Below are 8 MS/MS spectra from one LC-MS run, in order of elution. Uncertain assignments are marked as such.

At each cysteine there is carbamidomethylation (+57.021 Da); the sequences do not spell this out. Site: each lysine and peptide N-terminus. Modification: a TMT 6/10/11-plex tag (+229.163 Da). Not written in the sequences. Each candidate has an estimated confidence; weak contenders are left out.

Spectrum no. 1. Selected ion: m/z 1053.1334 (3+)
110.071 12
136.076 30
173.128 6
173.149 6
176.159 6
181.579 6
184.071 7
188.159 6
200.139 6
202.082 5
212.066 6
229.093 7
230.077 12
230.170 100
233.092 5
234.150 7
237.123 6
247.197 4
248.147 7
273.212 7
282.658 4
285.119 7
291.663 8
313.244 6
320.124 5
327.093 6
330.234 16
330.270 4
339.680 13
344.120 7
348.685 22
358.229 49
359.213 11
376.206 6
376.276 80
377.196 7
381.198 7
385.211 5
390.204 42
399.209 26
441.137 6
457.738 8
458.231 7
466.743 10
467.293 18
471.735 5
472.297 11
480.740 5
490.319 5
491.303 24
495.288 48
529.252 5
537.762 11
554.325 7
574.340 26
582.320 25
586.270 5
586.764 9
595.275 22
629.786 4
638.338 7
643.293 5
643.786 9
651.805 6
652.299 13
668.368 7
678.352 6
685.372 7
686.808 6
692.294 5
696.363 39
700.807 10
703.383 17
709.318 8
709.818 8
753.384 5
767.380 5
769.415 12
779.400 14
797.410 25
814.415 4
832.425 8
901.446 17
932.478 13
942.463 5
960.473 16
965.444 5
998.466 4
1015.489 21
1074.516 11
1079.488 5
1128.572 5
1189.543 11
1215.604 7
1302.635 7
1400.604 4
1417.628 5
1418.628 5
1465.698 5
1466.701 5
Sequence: QHSNTYNDNNIYSSLNS[+79.9663]EEM[+15.9949]DK [good] or QHSNTYNDNNIYS[+79.9663]SLNSEEM[+15.9949]DK [speculative]
Localization is not certain.
Explained peaks, taking the likeliest candidate:
tag ion: 230.170
y1: 376.276
b1: 358.229
b2: 495.288
b5-H2O++: 390.204
b4: 696.363
imm(Y): 136.076
y3-CH4SO: 574.340
b5++: 399.209
b3: 582.320
b5: 797.410
y2: 491.303
b8++: 595.275
b4++: 348.685
a2: 467.293
y4-CH4SO: 703.383
b6: 960.473
a1: 330.234
b5-H2O: 779.400
b9++: 652.299
b4-H2O++: 339.680
a6: 932.478
imm(H): 110.071
a5: 769.415
int(ND): 230.077
b7: 1074.516
b7++: 537.762
b8: 1189.543
b10-NH3++: 700.807
b9-NH3++: 643.786
b8-NH3++: 586.764
b3++: 291.663
b10++ iso1: 709.818
b10++: 709.318
y5-CH4SO: 832.425
a3: 554.325
int(SN-H2O): 184.071
int(NDN): 344.120
int(NN): 229.093
a4: 668.368
y3: 638.338
b2++: 248.147
b4-H2O: 678.352
b10 iso1: 1418.628
b10: 1417.628
b6-H2O: 942.463
b6-H2O++: 471.735
b8-H2O++: 586.270
b9-H2O++: 643.293
y7-H3PO4: 1079.488
y4: 767.380
b7-NH3++: 529.252
int(SN): 202.082
b6++: 480.740
y6-H3PO4: 965.444
b3-H2O++: 282.658

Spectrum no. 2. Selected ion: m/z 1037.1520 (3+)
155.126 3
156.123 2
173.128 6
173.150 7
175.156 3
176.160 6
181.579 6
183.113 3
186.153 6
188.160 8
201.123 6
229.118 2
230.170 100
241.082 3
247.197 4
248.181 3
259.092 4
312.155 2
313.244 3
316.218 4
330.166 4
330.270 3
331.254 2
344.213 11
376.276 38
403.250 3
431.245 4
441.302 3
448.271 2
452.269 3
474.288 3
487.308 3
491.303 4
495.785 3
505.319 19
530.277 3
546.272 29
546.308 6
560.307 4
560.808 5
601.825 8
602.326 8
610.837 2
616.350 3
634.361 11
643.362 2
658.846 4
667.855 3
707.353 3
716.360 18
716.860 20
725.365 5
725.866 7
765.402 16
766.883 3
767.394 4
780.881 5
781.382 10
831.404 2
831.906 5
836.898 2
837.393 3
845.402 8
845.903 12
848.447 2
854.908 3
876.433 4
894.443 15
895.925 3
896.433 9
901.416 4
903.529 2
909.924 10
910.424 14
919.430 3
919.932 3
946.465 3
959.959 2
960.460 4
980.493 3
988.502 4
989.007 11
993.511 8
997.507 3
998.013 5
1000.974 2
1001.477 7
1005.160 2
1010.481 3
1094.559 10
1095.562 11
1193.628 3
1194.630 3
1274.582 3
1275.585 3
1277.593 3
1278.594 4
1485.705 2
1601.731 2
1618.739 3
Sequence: NSDKSET[+79.9663]NDEEEVTVEMEEK [firm]
Explained peaks:
tag ion: 230.170
y1: 376.276
b3: 546.272
b9-H3PO4++ iso1: 716.860
y2: 505.319
b9-H3PO4++: 716.360
y4: 765.402
y5: 894.443
b12-H3PO4++ iso1: 910.424
b11-H3PO4++ iso1: 845.903
y3: 634.361
y7 iso1: 1095.562
b1: 344.213
y7: 1094.559
b12-H3PO4++: 909.924
b11-H3PO4++: 845.402
y6: 993.511
b7-H3PO4++ iso1: 602.326
b7-H3PO4++: 601.825
b10-H3PO4++: 780.881
b6++ iso1: 560.808
a1: 316.218
y5-H2O: 876.433
b8-H3PO4++: 658.846
b2: 431.245
b6++: 560.307
int(EVT): 330.166
y8 iso1: 1194.630
b4++: 452.269
a2: 403.250
y3-H2O: 616.350
y2-H2O: 487.308
y8: 1193.628
b5++: 495.785
int(EVT-H2O): 312.155
b4: 903.529

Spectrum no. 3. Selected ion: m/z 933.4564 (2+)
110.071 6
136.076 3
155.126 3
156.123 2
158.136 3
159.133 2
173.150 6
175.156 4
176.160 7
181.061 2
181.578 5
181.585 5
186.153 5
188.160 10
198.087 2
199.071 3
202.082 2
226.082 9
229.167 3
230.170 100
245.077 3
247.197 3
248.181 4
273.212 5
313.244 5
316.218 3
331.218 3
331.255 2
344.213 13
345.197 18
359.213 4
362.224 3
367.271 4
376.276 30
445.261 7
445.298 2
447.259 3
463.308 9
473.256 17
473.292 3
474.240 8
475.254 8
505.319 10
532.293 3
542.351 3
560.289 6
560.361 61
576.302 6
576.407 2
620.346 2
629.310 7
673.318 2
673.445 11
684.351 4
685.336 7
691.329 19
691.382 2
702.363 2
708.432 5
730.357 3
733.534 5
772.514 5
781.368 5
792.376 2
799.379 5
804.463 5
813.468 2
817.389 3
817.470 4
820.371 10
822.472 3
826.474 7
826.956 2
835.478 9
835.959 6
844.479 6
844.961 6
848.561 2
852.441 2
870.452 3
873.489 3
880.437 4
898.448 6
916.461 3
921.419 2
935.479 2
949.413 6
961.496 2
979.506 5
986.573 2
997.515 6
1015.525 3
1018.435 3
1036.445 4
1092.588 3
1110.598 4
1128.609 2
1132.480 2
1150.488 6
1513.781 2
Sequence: DQSS[+79.9663]TS[+79.9663]VVIPSK [fair] or DQSST[+79.9663]S[+79.9663]VVIPSK [speculative]
Localization is not certain.
Explained peaks, taking the likeliest candidate:
tag ion: 230.170
y3: 560.361
y1: 376.276
b1: 345.197
b2: 473.256
y4: 673.445
y2: 463.308
b4-H3PO4: 629.310
a2: 445.261
b3: 560.289
y5: 772.514
a3: 532.293
b5-H3PO4: 730.357
y3-H2O: 542.351
y2-H2O: 445.298

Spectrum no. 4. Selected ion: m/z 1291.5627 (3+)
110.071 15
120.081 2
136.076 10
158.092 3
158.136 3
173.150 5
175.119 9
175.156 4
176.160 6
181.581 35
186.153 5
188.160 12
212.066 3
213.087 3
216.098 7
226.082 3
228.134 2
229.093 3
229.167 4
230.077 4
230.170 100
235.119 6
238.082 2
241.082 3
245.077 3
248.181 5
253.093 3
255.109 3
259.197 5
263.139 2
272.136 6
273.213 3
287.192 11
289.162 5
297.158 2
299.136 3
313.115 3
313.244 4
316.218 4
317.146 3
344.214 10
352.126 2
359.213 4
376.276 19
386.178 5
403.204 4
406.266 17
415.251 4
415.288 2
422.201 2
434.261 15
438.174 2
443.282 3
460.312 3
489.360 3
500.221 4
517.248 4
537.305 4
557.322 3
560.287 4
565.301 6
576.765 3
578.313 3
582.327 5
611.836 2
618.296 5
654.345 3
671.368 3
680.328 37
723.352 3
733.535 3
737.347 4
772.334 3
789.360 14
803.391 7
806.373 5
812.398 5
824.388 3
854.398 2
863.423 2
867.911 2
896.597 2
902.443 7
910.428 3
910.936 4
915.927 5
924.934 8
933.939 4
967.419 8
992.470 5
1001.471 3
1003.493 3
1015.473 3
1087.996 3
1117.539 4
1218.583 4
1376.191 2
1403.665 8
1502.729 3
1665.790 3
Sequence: GFMDGSS[+79.9663]KGSNDENY[+79.9663]YVGQTNTIGNTNNNR [speculative] or GFMDGSS[+79.9663]KGSNDENYY[+79.9663]VGQTNTIGNTNNNR [speculative] or GFMDGS[+79.9663]SKGSNDENY[+79.9663]YVGQTNTIGNTNNNR [speculative] or GFMDGS[+79.9663]SKGSNDENYY[+79.9663]VGQTNTIGNTNNNR [speculative]
Localization is not certain.
Explained peaks, taking the likeliest candidate:
tag ion: 230.170
b4: 680.328
a2: 406.266
b2: 434.261
y7: 789.360
b1: 287.192
imm(Y): 136.076
y1: 175.119
y13: 1403.665
y8: 902.443
b3: 565.301
y2-NH3: 272.136
b12-H3PO4++: 812.398
a1: 259.197
y5: 618.296
y2: 289.162
b6-H2O: 806.373
y3-NH3: 386.178
b14-H3PO4++: 933.939
y4: 517.248
y4-NH3: 500.221
b5: 737.347
y11: 1218.583
y3: 403.204
a3: 537.305
y10: 1117.539
y14: 1502.729
y1-NH3: 158.092
y7-NH3: 772.334
int(TNT-H2O): 299.136
y9: 1003.493
b9-H3PO4++: 654.345
b6: 824.388
y15: 1665.790
int(TNT): 317.146
imm(F): 120.081

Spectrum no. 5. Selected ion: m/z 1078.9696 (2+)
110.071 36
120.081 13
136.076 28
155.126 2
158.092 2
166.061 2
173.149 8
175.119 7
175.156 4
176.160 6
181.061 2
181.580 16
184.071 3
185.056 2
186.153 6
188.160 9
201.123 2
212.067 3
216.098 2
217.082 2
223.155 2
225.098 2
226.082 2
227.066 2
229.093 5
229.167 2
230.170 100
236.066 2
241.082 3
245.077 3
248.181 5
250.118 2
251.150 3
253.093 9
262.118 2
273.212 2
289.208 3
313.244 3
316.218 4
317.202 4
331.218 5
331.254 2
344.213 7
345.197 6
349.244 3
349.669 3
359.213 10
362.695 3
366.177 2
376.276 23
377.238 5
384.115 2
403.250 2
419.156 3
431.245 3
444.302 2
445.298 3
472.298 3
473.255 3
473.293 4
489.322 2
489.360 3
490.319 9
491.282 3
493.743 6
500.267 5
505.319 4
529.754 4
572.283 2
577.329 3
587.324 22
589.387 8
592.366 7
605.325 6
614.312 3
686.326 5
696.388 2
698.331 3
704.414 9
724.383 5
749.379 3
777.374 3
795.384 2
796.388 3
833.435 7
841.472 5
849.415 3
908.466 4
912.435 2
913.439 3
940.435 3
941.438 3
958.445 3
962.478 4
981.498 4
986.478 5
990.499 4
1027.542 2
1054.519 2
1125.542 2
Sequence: SNS[+79.9663]NYYISNDFS[+79.9663]K [fair] or SNSNYYIS[+79.9663]NDFS[+79.9663]K [speculative]
Localization is not certain.
Explained peaks, taking the likeliest candidate:
tag ion: 230.170
imm(Y): 136.076
y1: 376.276
imm(F): 120.081
y3-H3PO4: 592.366
b3-H3PO4: 500.267
b1: 317.202
y6-H3PO4: 908.466
b6-H3PO4 iso1: 941.438
b2: 431.245
b6-H3PO4: 940.435
y2-H3PO4: 445.298
b4-H3PO4: 614.312
a1: 289.208
b5-H3PO4: 777.374
a2: 403.250

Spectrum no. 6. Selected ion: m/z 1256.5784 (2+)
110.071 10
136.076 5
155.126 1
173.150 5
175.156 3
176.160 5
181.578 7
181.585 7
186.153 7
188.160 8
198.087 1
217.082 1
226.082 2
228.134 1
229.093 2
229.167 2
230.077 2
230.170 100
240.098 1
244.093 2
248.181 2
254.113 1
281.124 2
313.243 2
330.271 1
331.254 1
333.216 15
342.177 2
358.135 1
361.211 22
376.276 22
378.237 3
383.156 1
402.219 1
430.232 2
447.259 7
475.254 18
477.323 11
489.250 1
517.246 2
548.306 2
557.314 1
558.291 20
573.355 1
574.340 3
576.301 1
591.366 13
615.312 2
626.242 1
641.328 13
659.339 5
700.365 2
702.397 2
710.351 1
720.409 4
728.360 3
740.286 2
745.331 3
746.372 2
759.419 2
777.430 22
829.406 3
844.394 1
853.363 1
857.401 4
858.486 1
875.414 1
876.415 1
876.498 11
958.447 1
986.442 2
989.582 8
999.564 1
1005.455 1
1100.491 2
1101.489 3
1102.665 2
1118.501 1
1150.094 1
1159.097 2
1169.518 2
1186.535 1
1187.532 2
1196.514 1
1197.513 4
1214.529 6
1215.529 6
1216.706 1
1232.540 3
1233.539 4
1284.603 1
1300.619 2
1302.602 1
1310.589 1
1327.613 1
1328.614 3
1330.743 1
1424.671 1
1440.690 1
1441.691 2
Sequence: MNTT[+79.9663]S[+79.9663]EENNILVGENTK [fair] or MNT[+79.9663]TS[+79.9663]EENNILVGENTK [speculative]
Localization is not certain.
Explained peaks, taking the likeliest candidate:
tag ion: 230.170
y1: 376.276
b1: 361.211
y5: 777.430
b3-H2O: 558.291
b2: 475.254
a1: 333.216
y3: 591.366
y2: 477.323
y6: 876.498
y7: 989.582
a2: 447.259
b4-H3PO4: 659.339
y4: 720.409
y3-NH3: 574.340
b4-NH3: 740.286
y5-H2O: 759.419
y8: 1102.665
int(NNI): 342.177
a3: 548.306
y4-H2O: 702.397
b3: 576.301
y3-H2O: 573.355
y6-H2O: 858.486
y9: 1216.706
int(ENN): 358.135
y10: 1330.743

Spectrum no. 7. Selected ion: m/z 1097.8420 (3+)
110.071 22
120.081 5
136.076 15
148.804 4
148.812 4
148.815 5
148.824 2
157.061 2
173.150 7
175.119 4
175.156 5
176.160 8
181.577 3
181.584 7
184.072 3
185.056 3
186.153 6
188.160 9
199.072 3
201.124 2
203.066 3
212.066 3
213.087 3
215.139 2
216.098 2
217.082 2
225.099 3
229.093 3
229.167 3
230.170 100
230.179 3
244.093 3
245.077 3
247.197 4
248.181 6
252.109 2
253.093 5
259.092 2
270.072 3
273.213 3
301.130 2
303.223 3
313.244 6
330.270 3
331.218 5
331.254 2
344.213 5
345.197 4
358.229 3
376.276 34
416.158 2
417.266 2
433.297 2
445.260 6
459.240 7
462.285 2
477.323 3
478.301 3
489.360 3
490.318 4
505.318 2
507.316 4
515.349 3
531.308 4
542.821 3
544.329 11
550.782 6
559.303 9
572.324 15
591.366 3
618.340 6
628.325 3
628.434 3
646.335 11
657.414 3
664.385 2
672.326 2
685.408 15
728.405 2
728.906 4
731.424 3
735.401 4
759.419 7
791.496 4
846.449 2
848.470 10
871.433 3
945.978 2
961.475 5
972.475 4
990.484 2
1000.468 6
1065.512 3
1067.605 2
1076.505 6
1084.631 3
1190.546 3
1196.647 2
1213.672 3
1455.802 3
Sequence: TNNSLSDDNNY[+79.9663]SSDELEEFYLRK [tentative] or TNNSLSDDNNYS[+79.9663]SDELEEFYLRK [speculative] or TNNSLSDDNNYSS[+79.9663]DELEEFYLRK [speculative]
Localization is not certain.
Explained peaks, taking the likeliest candidate:
tag ion: 230.170
y1: 376.276
imm(Y): 136.076
b4: 646.335
b3: 559.303
b5: 759.419
b8: 1076.505
b2: 445.260
a4: 618.340
b1: 331.218
b7: 961.475
imm(F): 120.081
y4-NH3: 791.496
y9++ iso1: 728.906
a3: 531.308
y3-NH3: 628.434
a5: 731.424
y2-NH3: 515.349
y6++: 542.821
a1: 303.223
b4-H2O: 628.325
y5++: 478.301
y9: 1455.802
y7: 1213.672
b9: 1190.546
y6: 1084.631
b6: 846.449
y6-NH3: 1067.605
y9++: 728.405
y7-NH3: 1196.647
a2: 417.266

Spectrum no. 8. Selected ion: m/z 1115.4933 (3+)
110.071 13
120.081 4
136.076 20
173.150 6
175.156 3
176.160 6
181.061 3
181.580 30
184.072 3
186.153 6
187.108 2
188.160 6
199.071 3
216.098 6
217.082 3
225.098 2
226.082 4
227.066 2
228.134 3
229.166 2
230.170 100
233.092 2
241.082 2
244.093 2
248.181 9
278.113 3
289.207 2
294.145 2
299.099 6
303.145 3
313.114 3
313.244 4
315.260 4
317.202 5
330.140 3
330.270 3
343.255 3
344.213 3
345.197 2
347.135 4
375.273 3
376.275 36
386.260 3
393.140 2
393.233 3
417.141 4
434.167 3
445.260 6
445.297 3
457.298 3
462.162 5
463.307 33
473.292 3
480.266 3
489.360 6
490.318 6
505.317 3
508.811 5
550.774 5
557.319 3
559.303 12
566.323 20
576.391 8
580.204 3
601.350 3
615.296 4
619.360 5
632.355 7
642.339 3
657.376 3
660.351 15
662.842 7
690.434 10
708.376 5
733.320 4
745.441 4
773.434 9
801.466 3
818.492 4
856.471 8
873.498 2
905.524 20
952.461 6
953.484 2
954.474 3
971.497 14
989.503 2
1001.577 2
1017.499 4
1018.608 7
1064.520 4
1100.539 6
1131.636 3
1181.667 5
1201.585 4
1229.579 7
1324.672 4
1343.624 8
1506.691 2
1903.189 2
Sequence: SQNTLT[+79.9663]DEENYDS[+79.9663]NYYISQNISK [tentative] or SQNTLT[+79.9663]DEENYDSNY[+79.9663]YISQNISK [speculative]
Localization is not certain.
Explained peaks, taking the likeliest candidate:
tag ion: 230.170
y1: 376.275
y2: 463.307
imm(Y): 136.076
y6: 905.524
b4: 660.351
b7-H3PO4: 971.497
b3: 559.303
y4: 690.434
b5: 773.434
b10-H3PO4: 1343.624
b6-H3PO4: 856.471
y3: 576.391
b9-H3PO4: 1229.579
a4: 632.355
y7: 1018.608
b8-H3PO4: 1100.539
b2: 445.260
y8: 1181.667
b1: 317.202
y5: 818.492
a5: 745.441
y5-NH3: 801.466
y2-H2O: 445.297
b4-H2O: 642.339
int(SQN): 330.140
b11-H3PO4: 1506.691
a1: 289.207
int(NYD): 393.140
y7-NH3: 1001.577

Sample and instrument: This one is from Plasmodium falciparum 3D7. The study examines the role of the calcium-dependent phosphatase PP7 in asexual blood-stage Plasmodium falciparum using a rapamycin-inducible DiCre gene disruption line. Schizonts from vehicle (DMSO) and rapamycin-treated PP7-HA:loxP parasites (five replicates each) were pooled into one TMT10plex set for phosphoproteomics, so each run mixes both conditions. Saponin-lysed schizont pellets, urea lysis, LysC/trypsin digestion, TMT10plex labelling and pooling, SMOAC (TiO2 then Fe-NTA) phosphopeptide enrichment, basic reversed-phase fractionation; Orbitrap Eclipse with HCD MS2 or SPS-MS3 acquisition. The digestion used trypsin. How were the spectra acquired? On Orbitrap Eclipse, using HCD.